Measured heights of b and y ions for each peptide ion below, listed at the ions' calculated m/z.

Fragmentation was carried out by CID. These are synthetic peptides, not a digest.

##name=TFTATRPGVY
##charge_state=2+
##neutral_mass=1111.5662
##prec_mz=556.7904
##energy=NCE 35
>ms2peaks
931.500; 0.250 = b(9)
864.457; 0.010 = y(8)
832.431; 0.010 = b(8)
763.410; 0.500 = y(7)
678.357; 1.000 = b(6)
591.325; 0.300 = y(5)
522.256; 0.070 = b(5)
506.267; 0.030 = y(9)++
466.253; 0.440 = b(9)++
435.224; 0.930 = y(4)
416.719; 0.010 = b(8)++
350.171; 0.050 = b(3)
281.150; 0.020 = y(2)
249.123; 0.040 = b(2)
182.081; 0.100 = y(1)

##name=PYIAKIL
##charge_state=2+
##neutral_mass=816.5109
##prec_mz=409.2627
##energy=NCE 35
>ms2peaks
720.465; 0.220 = y(6)
686.424; 0.180 = b(6)
573.340; 0.190 = b(5)
557.402; 1.000 = y(5)
445.245; 0.160 = b(4)
444.318; 0.280 = y(4)
374.207; 0.180 = b(3)
373.281; 0.070 = y(3)
360.736; 0.010 = y(6)++
343.715; 0.350 = b(6)++
287.173; 0.020 = b(5)++
279.205; 0.010 = y(5)++
261.123; 0.610 = b(2)
245.186; 0.150 = y(2)
132.102; 0.060 = y(1)

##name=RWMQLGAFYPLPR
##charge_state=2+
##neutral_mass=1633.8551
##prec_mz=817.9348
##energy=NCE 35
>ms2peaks
1478.761; 0.428 = y(12)
1460.751; 0.214 = b(12)
1363.698; 0.571 = b(11)
1292.682; 0.143 = y(11)
1161.641; 0.214 = y(10)
1153.561; 0.571 = b(9)
1033.583; 0.214 = y(9)
990.498; 0.357 = b(8)
920.499; 0.428 = y(8)
863.477; 0.143 = y(7)
843.429; 0.286 = b(7)
792.440; 0.286 = y(6)
772.392; 0.643 = b(6)
739.884; 0.286 = y(12)++
730.879; 0.143 = b(12)++
715.371; 0.214 = b(5)
682.353; 1.000 = b(11)++
646.845; 0.214 = y(11)++
645.372; 0.357 = y(5)
625.811; 0.286 = b(10)++
482.309; 0.286 = y(4)
474.228; 0.071 = b(3)
432.242; 0.071 = y(7)++
422.218; 0.143 = b(7)++
272.172; 0.214 = y(2)

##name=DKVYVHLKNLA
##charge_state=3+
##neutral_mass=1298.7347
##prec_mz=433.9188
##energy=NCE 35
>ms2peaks
794.488; 0.038 = y(7)
742.388; 0.038 = b(6)
695.420; 0.096 = y(6)
605.329; 0.365 = b(5)
592.861; 0.115 = y(10)++
558.361; 0.423 = y(5)
549.309; 0.173 = b(9)++
528.814; 1.000 = y(9)++
506.261; 0.135 = b(4)
492.287; 0.058 = b(8)++
479.279; 0.385 = y(8)++
445.277; 0.135 = y(4)
428.240; 0.423 = b(7)++
397.748; 0.154 = y(7)++
371.698; 0.365 = b(6)++
348.214; 0.231 = y(6)++
343.198; 0.077 = b(3)
317.182; 0.019 = y(3)
279.684; 0.096 = y(5)++
244.129; 0.096 = b(2)
203.139; 0.038 = y(2)

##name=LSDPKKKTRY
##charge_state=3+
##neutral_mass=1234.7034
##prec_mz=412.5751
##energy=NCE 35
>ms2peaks
695.420; 0.060 = y(5)
567.325; 0.260 = y(4)
561.817; 0.870 = y(9)++
527.822; 0.020 = b(9)++
518.301; 0.620 = y(8)++
460.787; 1.000 = y(7)++
439.230; 0.060 = y(3)
399.248; 0.040 = b(7)++
348.214; 0.060 = y(5)++
316.150; 0.080 = b(3)
284.166; 0.020 = y(4)++
201.123; 0.070 = b(2)
182.081; 0.020 = y(1)

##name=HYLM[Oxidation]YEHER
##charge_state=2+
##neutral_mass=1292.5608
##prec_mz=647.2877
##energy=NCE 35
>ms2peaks
1156.509; 0.220 = y(8)
1119.456; 0.100 = b(8)
993.446; 1.000 = y(7)
990.414; 0.040 = b(7)
880.362; 0.280 = y(6)
853.355; 0.130 = b(6)
733.326; 0.170 = y(5)
724.312; 0.040 = b(5)
578.758; 0.570 = y(8)++
570.263; 0.090 = y(4)
561.249; 0.100 = b(4)
560.232; 0.040 = b(8)++
497.227; 0.030 = y(7)++
495.711; 0.020 = b(7)++
441.220; 0.180 = y(3)
440.685; 0.020 = y(6)++
414.214; 0.060 = b(3)
304.162; 0.020 = y(2)
301.130; 0.600 = b(2)

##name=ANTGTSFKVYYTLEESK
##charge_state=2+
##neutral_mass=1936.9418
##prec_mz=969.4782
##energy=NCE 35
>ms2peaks
1791.844; 0.070 = b(16)
1704.812; 0.290 = b(15)
1651.821; 0.130 = y(14)
1594.800; 0.090 = y(13)
1575.769; 0.190 = b(14)
1493.752; 0.260 = y(12)
1446.726; 0.140 = b(13)
1406.720; 0.320 = y(11)
1333.642; 0.080 = b(12)
1259.652; 0.500 = y(10)
1232.595; 0.240 = b(11)
1131.557; 0.740 = y(9)
1069.531; 0.220 = b(10)
1032.488; 1.000 = y(8)
933.960; 0.140 = y(16)++
906.468; 0.420 = b(9)
896.425; 0.070 = b(16)++
876.938; 0.470 = y(15)++
869.425; 0.390 = y(7)
852.909; 0.060 = b(15)++
826.414; 0.170 = y(14)++
807.400; 0.080 = b(8)
797.904; 0.070 = y(13)++
788.388; 0.070 = b(14)++
747.380; 0.060 = y(12)++
723.867; 0.060 = b(13)++
706.362; 0.340 = y(6)
703.864; 0.030 = y(11)++
679.305; 0.040 = b(7)
630.330; 0.040 = y(10)++
616.801; 0.080 = b(11)++
605.314; 0.160 = y(5)
566.282; 0.050 = y(9)++
492.230; 0.120 = y(4)
445.204; 0.030 = b(5)
363.187; 0.100 = y(3)
344.156; 0.030 = b(4)

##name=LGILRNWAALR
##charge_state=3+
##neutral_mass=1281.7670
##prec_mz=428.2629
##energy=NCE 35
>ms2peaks
667.425; 0.010 = b(6)
585.349; 1.000 = y(10)++
556.838; 0.580 = y(9)++
553.382; 0.010 = b(5)
500.296; 0.340 = y(8)++
462.774; 0.050 = b(8)++
443.754; 0.130 = y(7)++
397.281; 0.020 = b(4)
365.703; 0.030 = y(6)++
359.240; 0.230 = y(3)
288.203; 0.030 = y(2)
284.197; 0.040 = b(3)
277.195; 0.010 = b(5)++
175.119; 0.020 = y(1)
171.113; 0.040 = b(2)

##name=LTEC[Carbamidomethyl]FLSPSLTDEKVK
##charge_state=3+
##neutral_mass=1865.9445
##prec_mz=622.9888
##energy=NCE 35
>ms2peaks
1103.594; 0.010 = y(10)
1016.562; 0.050 = y(9)
877.438; 0.300 = y(15)++
860.927; 0.020 = b(15)++
851.397; 0.010 = b(7)
826.914; 1.000 = y(14)++
764.365; 0.020 = b(6)
762.392; 0.380 = y(13)++
719.393; 0.040 = y(6)
651.281; 0.020 = b(5)
608.843; 0.140 = y(11)++
552.301; 0.170 = y(10)++
508.785; 0.120 = y(9)++
504.212; 0.030 = b(4)
503.319; 0.020 = y(4)
416.742; 0.010 = y(7)++
215.139; 0.050 = b(2)
187.642; 0.020 = y(3)++

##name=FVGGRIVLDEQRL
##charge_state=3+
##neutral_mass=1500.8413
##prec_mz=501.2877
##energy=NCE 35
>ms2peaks
773.415; 0.021 = y(6)
729.441; 0.010 = b(7)
685.881; 0.021 = b(12)++
677.894; 0.072 = y(12)++
660.331; 0.041 = y(5)
630.372; 0.021 = b(6)
628.359; 1.000 = y(11)++
599.849; 0.021 = y(10)++
545.304; 0.021 = y(4)
543.801; 0.010 = b(10)++
493.287; 0.031 = y(8)++
479.279; 0.062 = b(9)++
421.766; 0.021 = b(8)++
416.262; 0.021 = y(3)
387.211; 0.021 = y(6)++
365.224; 0.010 = b(7)++
247.144; 0.103 = b(2)

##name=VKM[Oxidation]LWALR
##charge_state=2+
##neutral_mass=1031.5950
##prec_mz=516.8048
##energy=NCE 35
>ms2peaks
858.491; 0.062 = b(7)
805.439; 1.000 = y(6)
745.407; 0.031 = b(6)
674.369; 0.073 = b(5)
658.404; 0.354 = y(5)
545.319; 0.250 = y(4)
488.290; 0.073 = b(4)
467.271; 0.448 = y(7)++
403.223; 0.021 = y(6)++
375.206; 0.083 = b(3)
359.240; 0.156 = y(3)
288.203; 0.042 = y(2)
228.171; 0.219 = b(2)
175.119; 0.052 = y(1)